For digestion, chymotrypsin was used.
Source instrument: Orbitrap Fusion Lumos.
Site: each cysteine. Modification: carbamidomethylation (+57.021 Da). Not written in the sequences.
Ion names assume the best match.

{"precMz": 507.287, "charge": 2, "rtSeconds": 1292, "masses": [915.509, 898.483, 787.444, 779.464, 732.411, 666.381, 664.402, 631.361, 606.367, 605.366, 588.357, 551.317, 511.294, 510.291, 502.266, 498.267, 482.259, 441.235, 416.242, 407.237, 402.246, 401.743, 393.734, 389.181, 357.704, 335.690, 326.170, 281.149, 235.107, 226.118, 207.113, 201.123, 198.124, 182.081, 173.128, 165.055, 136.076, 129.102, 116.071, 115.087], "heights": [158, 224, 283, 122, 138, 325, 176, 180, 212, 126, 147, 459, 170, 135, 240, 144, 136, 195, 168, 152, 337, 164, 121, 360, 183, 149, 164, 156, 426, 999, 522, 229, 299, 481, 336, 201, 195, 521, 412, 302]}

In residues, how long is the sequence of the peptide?
A total of 9 residues.

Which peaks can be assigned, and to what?
116.071 y1 +P | 441.235 y4 +PDL | 666.381 y6 +PK | 779.464 y7 +L | 235.107 b2 +SF | 326.170 y3-H2O | 551.317 y5-H2O | 207.113 a2

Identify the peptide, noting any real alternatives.
1. SFLPKPDLP - very high

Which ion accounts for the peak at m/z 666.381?
m/z 666.381 is labelled y6, which refers to the last 6 residues (PKPDLP), charge 1+.

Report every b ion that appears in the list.
b2.